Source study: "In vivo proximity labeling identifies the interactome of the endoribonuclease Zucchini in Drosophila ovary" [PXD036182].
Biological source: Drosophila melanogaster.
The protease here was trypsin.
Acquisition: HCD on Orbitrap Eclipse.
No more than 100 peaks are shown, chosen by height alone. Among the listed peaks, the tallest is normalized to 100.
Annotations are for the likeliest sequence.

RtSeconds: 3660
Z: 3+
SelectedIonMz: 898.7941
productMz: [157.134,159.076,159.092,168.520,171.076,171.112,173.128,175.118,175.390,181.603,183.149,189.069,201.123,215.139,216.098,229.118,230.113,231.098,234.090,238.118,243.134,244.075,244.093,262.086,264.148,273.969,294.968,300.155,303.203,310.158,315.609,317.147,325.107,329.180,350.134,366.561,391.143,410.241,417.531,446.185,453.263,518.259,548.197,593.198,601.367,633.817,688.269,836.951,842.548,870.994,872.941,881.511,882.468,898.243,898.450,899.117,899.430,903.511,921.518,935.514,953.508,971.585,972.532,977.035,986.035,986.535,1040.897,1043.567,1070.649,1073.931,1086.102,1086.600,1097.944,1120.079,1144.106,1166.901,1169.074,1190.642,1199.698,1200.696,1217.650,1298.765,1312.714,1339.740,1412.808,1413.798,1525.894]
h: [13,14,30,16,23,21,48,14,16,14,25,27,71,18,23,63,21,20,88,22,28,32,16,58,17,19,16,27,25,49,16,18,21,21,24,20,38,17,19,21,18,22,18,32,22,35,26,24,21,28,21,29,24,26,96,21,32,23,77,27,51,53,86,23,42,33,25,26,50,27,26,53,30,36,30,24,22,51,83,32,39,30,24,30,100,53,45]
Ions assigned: a2 at 234.090; b2-H2O at 244.075; b2 at 262.086; y3 at 303.203; internal TSQ at 317.147; internal SQI at 329.180; internal FDS at 350.134; b3-H2O at 391.143; internal ETSQ at 446.185; b5-H2O at 593.198; y6 at 601.367; y8 at 842.548; y16 2+ at 870.994; y17 2+ at 921.518; y9 at 971.585; y18-H2O 2+ at 977.035; y18 2+ at 986.035; y18 2+ iso1 at 986.535; y10 at 1070.649; y20 2+ at 1086.102; y20 2+ iso1 at 1086.600; y11 at 1199.698; y11 iso1 at 1200.696; y12 at 1298.765; y13 at 1412.808; y14 at 1525.894
Possible sequences:
1. C[Carbamidomethyl]TFDSLETSQINVEVELKNLAGVK [0.99]
Chemical formula: C116H192N30O41S
Calculated mass: 2693.3582 Da
Error: +0.8 ppm
Matched intensity: 38%
Bonds covered: 14 of 23
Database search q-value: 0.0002
Measured neutral mass: 2693.360 Da